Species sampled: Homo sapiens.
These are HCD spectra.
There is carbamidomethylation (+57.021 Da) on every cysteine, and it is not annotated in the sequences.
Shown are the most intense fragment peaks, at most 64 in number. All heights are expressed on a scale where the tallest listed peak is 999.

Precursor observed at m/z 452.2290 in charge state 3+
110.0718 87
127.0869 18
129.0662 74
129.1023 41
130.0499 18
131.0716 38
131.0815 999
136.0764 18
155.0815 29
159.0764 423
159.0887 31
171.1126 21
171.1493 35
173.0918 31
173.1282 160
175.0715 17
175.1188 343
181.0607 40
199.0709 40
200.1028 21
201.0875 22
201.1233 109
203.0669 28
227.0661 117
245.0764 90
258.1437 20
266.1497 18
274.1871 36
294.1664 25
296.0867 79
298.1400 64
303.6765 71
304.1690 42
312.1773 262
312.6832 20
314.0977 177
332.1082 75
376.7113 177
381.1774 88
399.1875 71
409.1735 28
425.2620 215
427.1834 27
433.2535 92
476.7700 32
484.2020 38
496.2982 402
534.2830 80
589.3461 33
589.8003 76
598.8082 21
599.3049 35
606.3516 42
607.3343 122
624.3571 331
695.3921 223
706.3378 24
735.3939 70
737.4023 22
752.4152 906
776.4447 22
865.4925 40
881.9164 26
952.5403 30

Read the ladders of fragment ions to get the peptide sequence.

The neutral mass is 1353.665 Da for the 3+ precursor at m/z 452.2290.

Take water plus a proton (19.018) as the start and read the y series from the C-terminus:
y1 175.1188: +156.1010 = R
y2 312.1773: +137.0585 = H
y3 425.2620: +113.0847 = L/I
y4 496.2982: +71.0362 = A
y5 624.3571: +128.0589 = Q
y6 695.3921: +71.0350 = A
y7 752.4152: +57.0231 = G
y8 865.4925: +113.0773 = L/I
y9 952.5403: +87.0478 = S
Step from the last y ion to MH+: 402.13 = a gap, left open

The steps fix <402.13>SLGAQALHR, where a mass stands for residues that they leave open. L stands for leucine or isoleucine, which have the same mass.

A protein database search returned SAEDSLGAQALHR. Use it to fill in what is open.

402.13 Da is SAED, whose residues add up to 402.139.
Whole peptide: calculated 1353.664 Da, measured 1353.665.

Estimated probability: 0.99
Peak assignments: {"110.0718": "immonium H", "129.0662": "internal-GA", "131.0815": "a2", "159.0764": "b2", "171.1126": "internal-LG", "173.0918": "internal-AE-CO", "173.1282": "internal-SL-CO", "175.0715": "internal-DS-CO", "175.1188": "y1", "200.1028": "internal-AQ", "201.0875": "internal-AE", "201.1233": "internal-SL", "203.0669": "internal-DS", "227.0661": "internal-ED-H2O", "245.0764": "internal-ED", "258.1437": "internal-SLG", "294.1664": "y2-H2O", "304.1690": "y5-NH3++", "312.1773": "y2", "312.6832": "y5++", "314.0977": "internal-EDS-H2O", "332.1082": "internal-EDS", "376.7113": "y7++", "425.2620": "y3", "433.2535": "y8++", "476.7700": "y9++", "496.2982": "y4", "534.2830": "y10++", "589.8003": "y11-H2O++", "598.8082": "y11++", "607.3343": "y5-NH3", "624.3571": "y5", "695.3921": "y6", "735.3939": "y7-NH3", "752.4152": "y7", "865.4925": "y8", "952.5403": "y9"}